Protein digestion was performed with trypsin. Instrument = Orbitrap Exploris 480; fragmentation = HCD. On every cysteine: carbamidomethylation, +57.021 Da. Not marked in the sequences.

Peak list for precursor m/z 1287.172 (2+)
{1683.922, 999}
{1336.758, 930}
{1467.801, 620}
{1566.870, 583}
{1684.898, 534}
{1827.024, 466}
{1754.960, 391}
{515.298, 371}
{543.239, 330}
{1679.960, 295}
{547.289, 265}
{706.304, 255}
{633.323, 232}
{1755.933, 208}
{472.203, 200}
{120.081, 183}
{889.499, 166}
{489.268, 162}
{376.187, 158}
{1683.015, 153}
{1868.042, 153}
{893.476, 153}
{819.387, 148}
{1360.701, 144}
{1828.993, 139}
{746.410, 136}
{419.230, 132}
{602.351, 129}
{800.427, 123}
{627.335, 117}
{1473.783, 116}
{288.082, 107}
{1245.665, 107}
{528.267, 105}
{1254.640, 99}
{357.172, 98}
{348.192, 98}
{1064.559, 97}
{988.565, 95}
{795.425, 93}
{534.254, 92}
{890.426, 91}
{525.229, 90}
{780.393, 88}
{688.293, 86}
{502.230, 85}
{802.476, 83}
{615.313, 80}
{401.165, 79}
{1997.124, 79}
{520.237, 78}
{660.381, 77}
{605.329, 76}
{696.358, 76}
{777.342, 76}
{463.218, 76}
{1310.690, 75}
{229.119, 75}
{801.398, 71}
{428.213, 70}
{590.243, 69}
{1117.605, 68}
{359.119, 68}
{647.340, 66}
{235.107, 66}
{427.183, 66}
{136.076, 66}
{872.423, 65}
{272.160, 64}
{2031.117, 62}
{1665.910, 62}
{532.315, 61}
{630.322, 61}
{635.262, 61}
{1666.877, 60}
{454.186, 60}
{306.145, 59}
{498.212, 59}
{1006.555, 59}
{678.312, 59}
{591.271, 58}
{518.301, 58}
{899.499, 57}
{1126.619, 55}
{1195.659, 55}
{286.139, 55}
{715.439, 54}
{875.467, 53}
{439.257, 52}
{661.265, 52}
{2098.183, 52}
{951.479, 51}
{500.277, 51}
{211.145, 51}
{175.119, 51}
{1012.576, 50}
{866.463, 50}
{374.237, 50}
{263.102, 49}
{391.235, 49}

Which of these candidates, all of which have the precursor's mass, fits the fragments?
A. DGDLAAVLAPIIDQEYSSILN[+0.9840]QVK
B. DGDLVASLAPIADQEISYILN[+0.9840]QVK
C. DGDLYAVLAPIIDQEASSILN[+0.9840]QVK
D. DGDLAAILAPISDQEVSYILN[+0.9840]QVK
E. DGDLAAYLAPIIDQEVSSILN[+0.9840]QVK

E, peptide DGDLAAYLAPIIDQEVSSILN[+0.9840]QVK. The counts of b and y ions that match are 11 for A, 7 for B, 9 for C, 9 for D and 22 for E.

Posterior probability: 95%
Competing matches: DGDLAAYLAPIIDQEVSSILNQ[+0.9840]VK [5%]
Peak identities for the leading candidate: {"y15": 1683.922, "y16": 1754.960, "b6": 543.239, "b7": 706.304, "b5": 472.203, "y8": 889.499, "y4": 489.268, "y17": 1868.042, "b8": 819.387, "y12": 1360.701, "internal-LAAY": 419.230, "y5": 602.351, "y13": 1473.783, "b3": 288.082, "y11": 1245.665, "internal-AYL": 348.192, "y9": 988.565, "b9": 890.426, "b6-18": 525.229, "b7-18": 688.293, "y7": 802.476, "b4": 401.165, "internal-PIIDQE": 696.358, "y10": 1117.605, "Imm-Y": 136.076, "b9-18": 872.423, "y18": 2031.117, "y15-18": 1665.910, "y15-17": 1666.877, "b5-18": 454.186, "internal-AAY": 306.145, "a7": 678.312, "b12-18": 1195.659, "internal-GDL": 286.139, "y6": 715.439, "internal-PIID": 439.257, "y3": 374.237}